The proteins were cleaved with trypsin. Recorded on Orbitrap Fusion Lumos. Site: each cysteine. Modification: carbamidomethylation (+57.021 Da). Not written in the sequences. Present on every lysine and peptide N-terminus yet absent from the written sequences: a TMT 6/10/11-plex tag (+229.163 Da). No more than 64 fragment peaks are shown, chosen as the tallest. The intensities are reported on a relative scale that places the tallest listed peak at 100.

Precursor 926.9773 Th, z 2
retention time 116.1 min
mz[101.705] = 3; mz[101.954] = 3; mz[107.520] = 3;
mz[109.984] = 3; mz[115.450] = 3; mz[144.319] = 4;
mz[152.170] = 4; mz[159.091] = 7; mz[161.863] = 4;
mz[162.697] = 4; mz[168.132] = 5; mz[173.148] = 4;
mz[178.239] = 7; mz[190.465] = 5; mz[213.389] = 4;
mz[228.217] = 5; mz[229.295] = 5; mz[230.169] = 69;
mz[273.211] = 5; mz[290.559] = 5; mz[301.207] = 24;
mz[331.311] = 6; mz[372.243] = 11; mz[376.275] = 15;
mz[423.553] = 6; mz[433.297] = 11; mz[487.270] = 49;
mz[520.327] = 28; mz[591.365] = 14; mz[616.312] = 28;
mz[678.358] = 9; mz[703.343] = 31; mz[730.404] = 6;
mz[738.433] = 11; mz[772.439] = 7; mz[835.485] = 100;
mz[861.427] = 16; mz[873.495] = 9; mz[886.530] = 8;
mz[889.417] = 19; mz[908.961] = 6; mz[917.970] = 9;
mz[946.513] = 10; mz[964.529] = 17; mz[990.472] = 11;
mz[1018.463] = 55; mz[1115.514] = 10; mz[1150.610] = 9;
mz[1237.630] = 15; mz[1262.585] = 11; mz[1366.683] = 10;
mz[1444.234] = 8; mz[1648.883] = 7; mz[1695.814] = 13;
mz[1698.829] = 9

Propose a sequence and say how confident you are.
AADESWEPFASGK
How sure: 99%
Alternative assignments: none

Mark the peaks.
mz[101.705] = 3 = n/a; mz[101.954] = 3 = n/a; mz[107.520] = 3 = n/a;
mz[109.984] = 3 = n/a; mz[115.450] = 3 = n/a; mz[144.319] = 4 = n/a;
mz[152.170] = 4 = n/a; mz[159.091] = 7 = immonium W; mz[161.863] = 4 = n/a;
mz[162.697] = 4 = n/a; mz[168.132] = 5 = n/a; mz[173.148] = 4 = n/a;
mz[178.239] = 7 = n/a; mz[190.465] = 5 = n/a; mz[213.389] = 4 = n/a;
mz[228.217] = 5 = n/a; mz[229.295] = 5 = n/a; mz[230.169] = 69 = tag ion;
mz[273.211] = 5 = a1; mz[290.559] = 5 = n/a; mz[301.207] = 24 = b1;
mz[331.311] = 6 = n/a; mz[372.243] = 11 = b2; mz[376.275] = 15 = y1;
mz[423.553] = 6 = n/a; mz[433.297] = 11 = y2; mz[487.270] = 49 = b3;
mz[520.327] = 28 = y3; mz[591.365] = 14 = y4; mz[616.312] = 28 = b4;
mz[678.358] = 9 = n/a; mz[703.343] = 31 = b5; mz[730.404] = 6 = n/a;
mz[738.433] = 11 = y5; mz[772.439] = 7 = n/a; mz[835.485] = 100 = y6;
mz[861.427] = 16 = a6; mz[873.495] = 9 = n/a; mz[886.530] = 8 = n/a;
mz[889.417] = 19 = b6; mz[908.961] = 6 = n/a; mz[917.970] = 9 = precursor-18^2;
mz[946.513] = 10 = y7-18; mz[964.529] = 17 = y7; mz[990.472] = 11 = a7;
mz[1018.463] = 55 = b7; mz[1115.514] = 10 = b8; mz[1150.610] = 9 = y8;
mz[1237.630] = 15 = y9; mz[1262.585] = 11 = b9; mz[1366.683] = 10 = y10;
mz[1444.234] = 8 = n/a; mz[1648.883] = 7 = n/a; mz[1695.814] = 13 = n/a;
mz[1698.829] = 9 = n/a

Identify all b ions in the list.
b1, b2, b3, b4, b5, b6, b7, b8 and b9.

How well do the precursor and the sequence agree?
The calculated value is m/z 926.9777, and the resulting error is -0.4 ppm.

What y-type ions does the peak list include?
y1, y2, y3, y4, y5, y6, y7, y8, y9 and y10.

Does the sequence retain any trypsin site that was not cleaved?
No.